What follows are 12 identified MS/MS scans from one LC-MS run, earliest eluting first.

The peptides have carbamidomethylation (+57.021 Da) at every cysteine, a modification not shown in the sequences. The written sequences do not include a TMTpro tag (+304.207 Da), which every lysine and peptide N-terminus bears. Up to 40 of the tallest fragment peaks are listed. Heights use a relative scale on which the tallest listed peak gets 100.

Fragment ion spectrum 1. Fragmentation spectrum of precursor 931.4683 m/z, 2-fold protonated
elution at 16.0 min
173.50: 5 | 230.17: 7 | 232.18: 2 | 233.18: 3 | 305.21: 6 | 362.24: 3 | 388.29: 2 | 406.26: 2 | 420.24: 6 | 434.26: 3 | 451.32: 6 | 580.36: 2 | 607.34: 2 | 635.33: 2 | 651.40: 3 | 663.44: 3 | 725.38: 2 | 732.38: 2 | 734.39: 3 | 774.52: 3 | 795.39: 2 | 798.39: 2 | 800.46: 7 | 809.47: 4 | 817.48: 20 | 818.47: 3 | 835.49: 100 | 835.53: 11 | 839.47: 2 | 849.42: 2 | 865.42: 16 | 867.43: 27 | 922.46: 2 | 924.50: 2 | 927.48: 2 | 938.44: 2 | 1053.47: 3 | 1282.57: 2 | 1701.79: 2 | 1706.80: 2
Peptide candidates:
#1 DSGASTDDSAAEK, 0.90
What each peak is:
173.50: 5 = none | 230.17: 7 = none | 232.18: 2 = none | 233.18: 3 = none | 305.21: 6 = whole tag | 362.24: 3 = none | 388.29: 2 = none | 406.26: 2 = none | 420.24: 6 = b1 | 434.26: 3 = none | 451.32: 6 = y1 | 580.36: 2 = y2 | 607.34: 2 = a4 | 635.33: 2 = b4 | 651.40: 3 = y3 | 663.44: 3 = none | 725.38: 2 = none | 732.38: 2 = none | 734.39: 3 = none | 774.52: 3 = none | 795.39: 2 = none | 798.39: 2 = none | 800.46: 7 = none | 809.47: 4 = y5 | 817.48: 20 = none | 818.47: 3 = none | 835.49: 100 = none | 835.53: 11 = none | 839.47: 2 = none | 849.42: 2 = none | 865.42: 16 = none | 867.43: 27 = none | 922.46: 2 = parent-H2O(2+) | 924.50: 2 = y6 | 927.48: 2 = none | 938.44: 2 = b7 | 1053.47: 3 = b8 | 1282.57: 2 = b11 | 1701.79: 2 = none | 1706.80: 2 = none

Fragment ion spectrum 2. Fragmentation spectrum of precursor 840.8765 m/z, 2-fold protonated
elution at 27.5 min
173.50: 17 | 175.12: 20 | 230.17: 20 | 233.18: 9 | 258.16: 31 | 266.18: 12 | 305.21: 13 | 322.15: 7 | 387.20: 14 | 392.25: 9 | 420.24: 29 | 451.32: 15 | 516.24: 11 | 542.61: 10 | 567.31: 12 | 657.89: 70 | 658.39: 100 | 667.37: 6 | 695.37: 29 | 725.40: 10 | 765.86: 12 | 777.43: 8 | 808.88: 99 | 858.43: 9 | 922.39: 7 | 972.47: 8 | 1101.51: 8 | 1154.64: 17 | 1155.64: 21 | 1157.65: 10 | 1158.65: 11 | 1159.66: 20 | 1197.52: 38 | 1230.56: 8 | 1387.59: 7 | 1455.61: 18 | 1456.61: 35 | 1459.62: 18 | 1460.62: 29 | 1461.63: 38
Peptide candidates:
#1 DFQYNEEEM[+15.9949]R, 0.99
What each peak is:
173.50: 17 = none | 175.12: 20 = y1 | 230.17: 20 = none | 233.18: 9 = none | 258.16: 31 = y2-CH4SO | 266.18: 12 = none | 305.21: 13 = whole tag | 322.15: 7 = y2 | 387.20: 14 = y3-CH4SO | 392.25: 9 = a1 | 420.24: 29 = b1 | 451.32: 15 = none | 516.24: 11 = y4-CH4SO | 542.61: 10 = none | 567.31: 12 = b2 | 657.89: 70 = none | 658.39: 100 = none | 667.37: 6 = a3 | 695.37: 29 = b3 | 725.40: 10 = none | 765.86: 12 = none | 777.43: 8 = none | 808.88: 99 = parent-CH4SO(2+) | 858.43: 9 = b4 | 922.39: 7 = y7-CH4SO | 972.47: 8 = b5 | 1101.51: 8 = b6 | 1154.64: 17 = none | 1155.64: 21 = none | 1157.65: 10 = none | 1158.65: 11 = none | 1159.66: 20 = none | 1197.52: 38 = y9-CH4SO | 1230.56: 8 = b7 | 1387.59: 7 = none | 1455.61: 18 = none | 1456.61: 35 = none | 1459.62: 18 = none | 1460.62: 29 = none | 1461.63: 38 = none

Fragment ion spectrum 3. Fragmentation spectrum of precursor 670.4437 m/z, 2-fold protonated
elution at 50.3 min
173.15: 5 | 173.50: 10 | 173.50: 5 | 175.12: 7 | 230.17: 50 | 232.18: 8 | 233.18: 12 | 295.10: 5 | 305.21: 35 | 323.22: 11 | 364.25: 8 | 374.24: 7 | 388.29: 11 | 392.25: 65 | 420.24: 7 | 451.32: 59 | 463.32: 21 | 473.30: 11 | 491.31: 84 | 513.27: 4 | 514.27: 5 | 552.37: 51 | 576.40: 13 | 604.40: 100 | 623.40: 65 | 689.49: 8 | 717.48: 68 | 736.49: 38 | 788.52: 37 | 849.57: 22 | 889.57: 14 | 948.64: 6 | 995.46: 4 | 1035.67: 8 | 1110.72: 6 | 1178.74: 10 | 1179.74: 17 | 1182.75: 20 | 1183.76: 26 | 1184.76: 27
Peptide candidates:
#1 SVIIATK, 0.99
What each peak is:
173.15: 5 = none | 173.50: 10 = none | 173.50: 5 = none | 175.12: 7 = none | 230.17: 50 = none | 232.18: 8 = none | 233.18: 12 = none | 295.10: 5 = none | 305.21: 35 = whole tag | 323.22: 11 = none | 364.25: 8 = a1 | 374.24: 7 = none | 388.29: 11 = none | 392.25: 65 = b1 | 420.24: 7 = none | 451.32: 59 = y1 | 463.32: 21 = a2 | 473.30: 11 = b2-H2O | 491.31: 84 = b2 | 513.27: 4 = none | 514.27: 5 = none | 552.37: 51 = y2 | 576.40: 13 = a3 | 604.40: 100 = b3 | 623.40: 65 = y3 | 689.49: 8 = a4 | 717.48: 68 = b4 | 736.49: 38 = y4 | 788.52: 37 = b5 | 849.57: 22 = y5 | 889.57: 14 = b6 | 948.64: 6 = y6 | 995.46: 4 = none | 1035.67: 8 = none | 1110.72: 6 = none | 1178.74: 10 = none | 1179.74: 17 = none | 1182.75: 20 = none | 1183.76: 26 = none | 1184.76: 27 = none

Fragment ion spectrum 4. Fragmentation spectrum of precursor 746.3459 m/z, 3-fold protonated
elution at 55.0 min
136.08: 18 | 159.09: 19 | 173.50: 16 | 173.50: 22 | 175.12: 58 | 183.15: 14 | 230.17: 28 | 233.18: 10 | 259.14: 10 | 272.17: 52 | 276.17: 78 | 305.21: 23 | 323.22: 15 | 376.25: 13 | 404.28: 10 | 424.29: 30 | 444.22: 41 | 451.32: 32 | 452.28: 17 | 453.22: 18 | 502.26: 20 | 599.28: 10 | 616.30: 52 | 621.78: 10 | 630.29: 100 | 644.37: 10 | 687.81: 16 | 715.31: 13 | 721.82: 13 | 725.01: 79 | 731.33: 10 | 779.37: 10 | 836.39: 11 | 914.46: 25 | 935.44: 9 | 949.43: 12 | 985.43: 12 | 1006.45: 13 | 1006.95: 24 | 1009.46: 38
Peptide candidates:
#1 FM[+15.9949]YTDWADRDNPETR, 0.99
What each peak is:
136.08: 18 = imm. Y | 159.09: 19 = imm. W | 173.50: 16 = none | 173.50: 22 = none | 175.12: 58 = y1 | 183.15: 14 = none | 230.17: 28 = none | 233.18: 10 = none | 259.14: 10 = y2-NH3 | 272.17: 52 = none | 276.17: 78 = y2 | 305.21: 23 = whole tag | 323.22: 15 = none | 376.25: 13 = none | 404.28: 10 = none | 424.29: 30 = a1 | 444.22: 41 = y7(2+) | 451.32: 32 = none | 452.28: 17 = b1 | 453.22: 18 = none | 502.26: 20 = y4 | 599.28: 10 = y5-NH3 | 616.30: 52 = y5 | 621.78: 10 = y10-NH3(2+) | 630.29: 100 = y10(2+) | 644.37: 10 = none | 687.81: 16 = y11(2+) | 715.31: 13 = none | 721.82: 13 = none | 725.01: 79 = parent-CH4SO(3+) | 731.33: 10 = y6 | 779.37: 10 = none | 836.39: 11 = none | 914.46: 25 = b5-CH4SO | 935.44: 9 = none | 949.43: 12 = none | 985.43: 12 = y8-NH3 | 1006.45: 13 = none | 1006.95: 24 = none | 1009.46: 38 = none

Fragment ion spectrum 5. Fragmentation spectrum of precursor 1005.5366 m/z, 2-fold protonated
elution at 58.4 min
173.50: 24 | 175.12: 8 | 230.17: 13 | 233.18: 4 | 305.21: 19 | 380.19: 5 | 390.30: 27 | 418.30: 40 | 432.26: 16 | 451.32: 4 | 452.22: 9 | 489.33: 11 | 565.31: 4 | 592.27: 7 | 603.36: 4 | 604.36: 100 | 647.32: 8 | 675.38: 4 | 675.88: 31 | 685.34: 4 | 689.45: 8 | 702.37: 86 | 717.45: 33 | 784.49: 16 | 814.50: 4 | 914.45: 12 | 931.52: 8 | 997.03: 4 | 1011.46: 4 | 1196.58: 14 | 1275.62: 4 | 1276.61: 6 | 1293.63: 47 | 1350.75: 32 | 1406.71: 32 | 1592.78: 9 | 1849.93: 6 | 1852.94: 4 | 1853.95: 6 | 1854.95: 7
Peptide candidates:
#1 IADLPPANPDHIGGYR, 0.99
What each peak is:
173.50: 24 = none | 175.12: 8 = y1 | 230.17: 13 = none | 233.18: 4 = none | 305.21: 19 = whole tag | 380.19: 5 = internal PPAN | 390.30: 27 = a1 | 418.30: 40 = b1 | 432.26: 16 = none | 451.32: 4 = none | 452.22: 9 = y4 | 489.33: 11 = b2 | 565.31: 4 = y5 | 592.27: 7 = internal PPANPD | 603.36: 4 = none | 604.36: 100 = b3 | 647.32: 8 = y12(2+) | 675.38: 4 = none | 675.88: 31 = none | 685.34: 4 = y6-NH3 | 689.45: 8 = a4 | 702.37: 86 = y6 | 717.45: 33 = b4 | 784.49: 16 = none | 814.50: 4 = b5 | 914.45: 12 = y8 | 931.52: 8 = none | 997.03: 4 = parent-NH3(2+) | 1011.46: 4 = y9-NH3 | 1196.58: 14 = y11 | 1275.62: 4 = y12-H2O | 1276.61: 6 = y12-NH3 | 1293.63: 47 = y12 | 1350.75: 32 = none | 1406.71: 32 = y13 | 1592.78: 9 = y15 | 1849.93: 6 = none | 1852.94: 4 = none | 1853.95: 6 = none | 1854.95: 7 = none

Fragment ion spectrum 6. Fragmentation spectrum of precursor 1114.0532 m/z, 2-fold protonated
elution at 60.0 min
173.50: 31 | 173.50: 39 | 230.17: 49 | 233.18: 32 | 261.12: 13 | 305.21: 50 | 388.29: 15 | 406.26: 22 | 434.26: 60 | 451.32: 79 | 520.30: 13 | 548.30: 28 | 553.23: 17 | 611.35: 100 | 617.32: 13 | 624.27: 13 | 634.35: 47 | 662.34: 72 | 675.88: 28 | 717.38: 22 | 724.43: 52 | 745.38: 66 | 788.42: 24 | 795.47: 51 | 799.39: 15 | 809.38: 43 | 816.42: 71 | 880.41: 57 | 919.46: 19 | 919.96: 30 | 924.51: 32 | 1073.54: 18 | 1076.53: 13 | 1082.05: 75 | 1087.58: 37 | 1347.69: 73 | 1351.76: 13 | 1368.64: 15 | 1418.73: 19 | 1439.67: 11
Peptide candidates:
#1 ENNM[+15.9949]APYYEALCK, 0.99
What each peak is:
173.50: 31 = none | 173.50: 39 = none | 230.17: 49 = none | 233.18: 32 = none | 261.12: 13 = internal PY | 305.21: 50 = whole tag | 388.29: 15 = none | 406.26: 22 = a1 | 434.26: 60 = b1 | 451.32: 79 = y1 | 520.30: 13 = a2 | 548.30: 28 = b2 | 553.23: 17 = internal PYYE | 611.35: 100 = y2 | 617.32: 13 = none | 624.27: 13 = internal PYYEA | 634.35: 47 = a3 | 662.34: 72 = b3 | 675.88: 28 = none | 717.38: 22 = none | 724.43: 52 = y3 | 745.38: 66 = b4-CH4SO | 788.42: 24 = none | 795.47: 51 = y4 | 799.39: 15 = none | 809.38: 43 = b4 | 816.42: 71 = b5-CH4SO | 880.41: 57 = b5 | 919.46: 19 = none | 919.96: 30 = none | 924.51: 32 = y5 | 1073.54: 18 = none | 1076.53: 13 = b7-CH4SO | 1082.05: 75 = parent-CH4SO(2+) | 1087.58: 37 = y6 | 1347.69: 73 = y8 | 1351.76: 13 = none | 1368.64: 15 = b9-CH4SO | 1418.73: 19 = y9 | 1439.67: 11 = b10-CH4SO

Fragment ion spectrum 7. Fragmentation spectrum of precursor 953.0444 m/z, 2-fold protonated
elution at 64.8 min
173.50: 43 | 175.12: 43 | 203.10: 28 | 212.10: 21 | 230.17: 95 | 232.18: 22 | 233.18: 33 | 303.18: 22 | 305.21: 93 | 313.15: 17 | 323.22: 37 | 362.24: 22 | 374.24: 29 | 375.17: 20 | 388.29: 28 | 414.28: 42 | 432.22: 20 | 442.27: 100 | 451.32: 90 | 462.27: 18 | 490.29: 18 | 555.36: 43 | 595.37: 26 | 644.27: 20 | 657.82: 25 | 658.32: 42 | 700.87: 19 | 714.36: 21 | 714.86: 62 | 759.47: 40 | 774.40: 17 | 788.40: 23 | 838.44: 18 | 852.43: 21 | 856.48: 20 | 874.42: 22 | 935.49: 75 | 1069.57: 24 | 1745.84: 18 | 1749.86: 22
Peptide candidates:
#1 HLWNVDLQGSK, 0.99
What each peak is:
173.50: 43 = none | 175.12: 43 = none | 203.10: 28 = none | 212.10: 21 = none | 230.17: 95 = none | 232.18: 22 = none | 233.18: 33 = none | 303.18: 22 = none | 305.21: 93 = whole tag | 313.15: 17 = none | 323.22: 37 = none | 362.24: 22 = none | 374.24: 29 = none | 375.17: 20 = none | 388.29: 28 = none | 414.28: 42 = a1 | 432.22: 20 = none | 442.27: 100 = b1 | 451.32: 90 = y1 | 462.27: 18 = none | 490.29: 18 = none | 555.36: 43 = b2 | 595.37: 26 = y3 | 644.27: 20 = none | 657.82: 25 = none | 658.32: 42 = none | 700.87: 19 = none | 714.36: 21 = none | 714.86: 62 = none | 759.47: 40 = none | 774.40: 17 = none | 788.40: 23 = none | 838.44: 18 = none | 852.43: 21 = none | 856.48: 20 = none | 874.42: 22 = none | 935.49: 75 = none | 1069.57: 24 = b6 | 1745.84: 18 = none | 1749.86: 22 = none

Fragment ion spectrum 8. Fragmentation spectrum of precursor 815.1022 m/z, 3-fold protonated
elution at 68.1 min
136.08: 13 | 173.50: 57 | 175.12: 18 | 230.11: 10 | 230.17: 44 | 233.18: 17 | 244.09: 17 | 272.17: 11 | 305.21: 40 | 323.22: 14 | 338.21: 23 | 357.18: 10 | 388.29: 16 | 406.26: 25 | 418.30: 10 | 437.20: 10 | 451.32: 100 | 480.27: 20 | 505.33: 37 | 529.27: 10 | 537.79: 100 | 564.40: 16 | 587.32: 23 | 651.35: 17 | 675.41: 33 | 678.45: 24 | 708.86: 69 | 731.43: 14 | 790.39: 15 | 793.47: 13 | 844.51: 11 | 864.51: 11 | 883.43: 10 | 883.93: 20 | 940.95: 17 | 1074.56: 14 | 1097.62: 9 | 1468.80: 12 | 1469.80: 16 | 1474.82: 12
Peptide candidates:
#1 RVDFHDVQDYADNIK, 0.99
What each peak is:
136.08: 13 = imm. Y | 173.50: 57 = none | 175.12: 18 = none | 230.11: 10 = none | 230.17: 44 = none | 233.18: 17 = none | 244.09: 17 = internal QD | 272.17: 11 = none | 305.21: 40 = whole tag | 323.22: 14 = none | 338.21: 23 = b3(2+) | 357.18: 10 = none | 388.29: 16 = none | 406.26: 25 = none | 418.30: 10 = none | 437.20: 10 = none | 451.32: 100 = y1 | 480.27: 20 = b5(2+) | 505.33: 37 = none | 529.27: 10 = b6-NH3(2+) | 537.79: 100 = b6(2+) | 564.40: 16 = y2 | 587.32: 23 = b7(2+) | 651.35: 17 = b8(2+) | 675.41: 33 = b3 | 678.45: 24 = y3 | 708.86: 69 = b9(2+) | 731.43: 14 = none | 790.39: 15 = b10(2+) | 793.47: 13 = y4 | 844.51: 11 = none | 864.51: 11 = y5 | 883.43: 10 = b12(2+) | 883.93: 20 = b12(2+)+i | 940.95: 17 = none | 1074.56: 14 = b6 | 1097.62: 9 = none | 1468.80: 12 = none | 1469.80: 16 = none | 1474.82: 12 = none

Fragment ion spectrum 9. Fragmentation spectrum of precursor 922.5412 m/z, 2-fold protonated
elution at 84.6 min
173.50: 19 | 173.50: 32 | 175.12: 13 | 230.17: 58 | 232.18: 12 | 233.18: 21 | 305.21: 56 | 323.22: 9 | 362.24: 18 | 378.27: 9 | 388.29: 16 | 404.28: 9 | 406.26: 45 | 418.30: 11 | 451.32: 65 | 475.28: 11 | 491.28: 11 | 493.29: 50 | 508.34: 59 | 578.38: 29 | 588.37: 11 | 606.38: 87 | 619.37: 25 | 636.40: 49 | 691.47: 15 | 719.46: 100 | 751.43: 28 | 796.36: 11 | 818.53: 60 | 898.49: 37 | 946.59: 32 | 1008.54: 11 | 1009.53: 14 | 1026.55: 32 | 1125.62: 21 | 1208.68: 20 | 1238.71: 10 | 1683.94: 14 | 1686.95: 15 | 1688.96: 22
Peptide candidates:
#1 TSLLVQFDQGK, 0.99
What each peak is:
173.50: 19 = none | 173.50: 32 = none | 175.12: 13 = none | 230.17: 58 = none | 232.18: 12 = none | 233.18: 21 = none | 305.21: 56 = whole tag | 323.22: 9 = none | 362.24: 18 = none | 378.27: 9 = a1 | 388.29: 16 = none | 404.28: 9 = none | 406.26: 45 = b1 | 418.30: 11 = none | 451.32: 65 = y1 | 475.28: 11 = b2-H2O | 491.28: 11 = none | 493.29: 50 = b2 | 508.34: 59 = y2 | 578.38: 29 = a3 | 588.37: 11 = b3-H2O | 606.38: 87 = b3 | 619.37: 25 = y3-NH3 | 636.40: 49 = y3 | 691.47: 15 = a4 | 719.46: 100 = b4 | 751.43: 28 = y4 | 796.36: 11 = none | 818.53: 60 = b5 | 898.49: 37 = y5 | 946.59: 32 = b6 | 1008.54: 11 = y6-H2O | 1009.53: 14 = y6-NH3 | 1026.55: 32 = y6 | 1125.62: 21 = y7 | 1208.68: 20 = b8 | 1238.71: 10 = y8 | 1683.94: 14 = none | 1686.95: 15 = none | 1688.96: 22 = none

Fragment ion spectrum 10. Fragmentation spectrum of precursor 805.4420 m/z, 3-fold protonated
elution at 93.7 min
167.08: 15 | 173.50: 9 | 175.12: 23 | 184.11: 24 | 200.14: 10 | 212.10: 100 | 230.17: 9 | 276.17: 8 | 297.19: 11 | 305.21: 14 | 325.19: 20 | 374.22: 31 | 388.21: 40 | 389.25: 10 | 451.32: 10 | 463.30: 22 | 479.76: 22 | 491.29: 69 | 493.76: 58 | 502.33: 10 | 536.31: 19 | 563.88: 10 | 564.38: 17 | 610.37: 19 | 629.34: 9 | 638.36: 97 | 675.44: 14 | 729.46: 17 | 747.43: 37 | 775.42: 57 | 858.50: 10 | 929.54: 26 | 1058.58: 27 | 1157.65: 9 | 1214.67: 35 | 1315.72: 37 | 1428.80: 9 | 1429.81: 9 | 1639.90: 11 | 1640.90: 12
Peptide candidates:
#1 WFHPNITGVEAENLLLTR, 0.99
What each peak is:
167.08: 15 = none | 173.50: 9 = none | 175.12: 23 = y1 | 184.11: 24 = internal PN-CO | 200.14: 10 = none | 212.10: 100 = internal PN | 230.17: 9 = none | 276.17: 8 = y2 | 297.19: 11 = none | 305.21: 14 = whole tag | 325.19: 20 = internal PNI | 374.22: 31 = none | 388.21: 40 = b3(2+) | 389.25: 10 = y3 | 451.32: 10 = none | 463.30: 22 = a1 | 479.76: 22 = none | 491.29: 69 = b1 | 493.76: 58 = b5(2+) | 502.33: 10 = y4 | 536.31: 19 = none | 563.88: 10 = none | 564.38: 17 = none | 610.37: 19 = a2 | 629.34: 9 = b8(2+) | 638.36: 97 = b2 | 675.44: 14 = none | 729.46: 17 = y6 | 747.43: 37 = a3 | 775.42: 57 = b3 | 858.50: 10 = y7 | 929.54: 26 = y8 | 1058.58: 27 = y9 | 1157.65: 9 = y10 | 1214.67: 35 = y11 | 1315.72: 37 = y12 | 1428.80: 9 = y13 | 1429.81: 9 = y13+i | 1639.90: 11 = y15 | 1640.90: 12 = y15+i

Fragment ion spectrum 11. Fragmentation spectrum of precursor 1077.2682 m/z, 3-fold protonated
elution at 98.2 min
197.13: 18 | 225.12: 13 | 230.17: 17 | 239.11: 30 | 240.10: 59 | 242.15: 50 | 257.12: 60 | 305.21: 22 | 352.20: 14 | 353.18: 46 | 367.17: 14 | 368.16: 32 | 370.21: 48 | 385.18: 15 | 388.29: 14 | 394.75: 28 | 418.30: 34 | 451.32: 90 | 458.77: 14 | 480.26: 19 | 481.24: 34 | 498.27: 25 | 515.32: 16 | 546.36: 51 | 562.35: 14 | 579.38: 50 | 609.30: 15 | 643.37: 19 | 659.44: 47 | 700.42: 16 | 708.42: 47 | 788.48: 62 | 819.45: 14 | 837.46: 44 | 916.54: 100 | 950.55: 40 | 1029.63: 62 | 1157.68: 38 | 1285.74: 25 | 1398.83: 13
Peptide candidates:
#1 LQLEQIQQLQQQLQQQLEEQK, 0.99
What each peak is:
197.13: 18 = none | 225.12: 13 = none | 230.17: 17 = none | 239.11: 30 = none | 240.10: 59 = none | 242.15: 50 = internal QL | 257.12: 60 = internal QQ | 305.21: 22 = whole tag | 352.20: 14 = none | 353.18: 46 = none | 367.17: 14 = none | 368.16: 32 = none | 370.21: 48 = internal QIQ | 385.18: 15 = internal QQQ | 388.29: 14 = none | 394.75: 28 = none | 418.30: 34 = b1 | 451.32: 90 = y1 | 458.77: 14 = none | 480.26: 19 = none | 481.24: 34 = none | 498.27: 25 = internal QIQQ | 515.32: 16 = none | 546.36: 51 = b2 | 562.35: 14 = y2-NH3 | 579.38: 50 = y2 | 609.30: 15 = none | 643.37: 19 = none | 659.44: 47 = b3 | 700.42: 16 = none | 708.42: 47 = y3 | 788.48: 62 = b4 | 819.45: 14 = y4-H2O | 837.46: 44 = y4 | 916.54: 100 = b5 | 950.55: 40 = y5 | 1029.63: 62 = b6 | 1157.68: 38 = b7 | 1285.74: 25 = b8 | 1398.83: 13 = b9

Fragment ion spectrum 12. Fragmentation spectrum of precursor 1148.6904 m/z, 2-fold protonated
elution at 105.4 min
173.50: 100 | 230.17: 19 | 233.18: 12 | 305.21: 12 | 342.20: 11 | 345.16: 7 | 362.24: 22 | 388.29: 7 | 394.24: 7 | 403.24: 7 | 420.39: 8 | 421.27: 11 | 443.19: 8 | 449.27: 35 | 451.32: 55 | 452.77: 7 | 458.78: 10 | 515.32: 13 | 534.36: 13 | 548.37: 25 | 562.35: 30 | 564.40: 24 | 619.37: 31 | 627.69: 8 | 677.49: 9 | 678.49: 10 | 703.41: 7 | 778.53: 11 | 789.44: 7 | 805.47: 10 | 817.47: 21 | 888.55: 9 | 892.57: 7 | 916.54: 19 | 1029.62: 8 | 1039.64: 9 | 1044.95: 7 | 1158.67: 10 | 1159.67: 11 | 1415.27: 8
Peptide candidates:
#1 GSIGPTVLEVFNTLLK, 0.99
What each peak is:
173.50: 100 = none | 230.17: 19 = none | 233.18: 12 = none | 305.21: 12 = whole tag | 342.20: 11 = internal VLE | 345.16: 7 = none | 362.24: 22 = b1 | 388.29: 7 = none | 394.24: 7 = none | 403.24: 7 = none | 420.39: 8 = none | 421.27: 11 = a2 | 443.19: 8 = none | 449.27: 35 = b2 | 451.32: 55 = y1 | 452.77: 7 = none | 458.78: 10 = none | 515.32: 13 = none | 534.36: 13 = a3 | 548.37: 25 = none | 562.35: 30 = b3 | 564.40: 24 = y2 | 619.37: 31 = b4 | 627.69: 8 = none | 677.49: 9 = y3 | 678.49: 10 = none | 703.41: 7 = none | 778.53: 11 = y4 | 789.44: 7 = none | 805.47: 10 = none | 817.47: 21 = b6 | 888.55: 9 = a7 | 892.57: 7 = y5 | 916.54: 19 = b7 | 1029.62: 8 = b8 | 1039.64: 9 = y6 | 1044.95: 7 = none | 1158.67: 10 = b9 | 1159.67: 11 = b9+i | 1415.27: 8 = none

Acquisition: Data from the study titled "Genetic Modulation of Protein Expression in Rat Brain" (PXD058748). In terms of species, the sample is from Rattus norvegicus. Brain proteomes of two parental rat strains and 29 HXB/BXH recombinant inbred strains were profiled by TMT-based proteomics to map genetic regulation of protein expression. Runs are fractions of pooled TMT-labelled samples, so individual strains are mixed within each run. Sample details: material: whole brain. Proteins were cut into peptides with trypsin. Acquired on Orbitrap Fusion with HCD.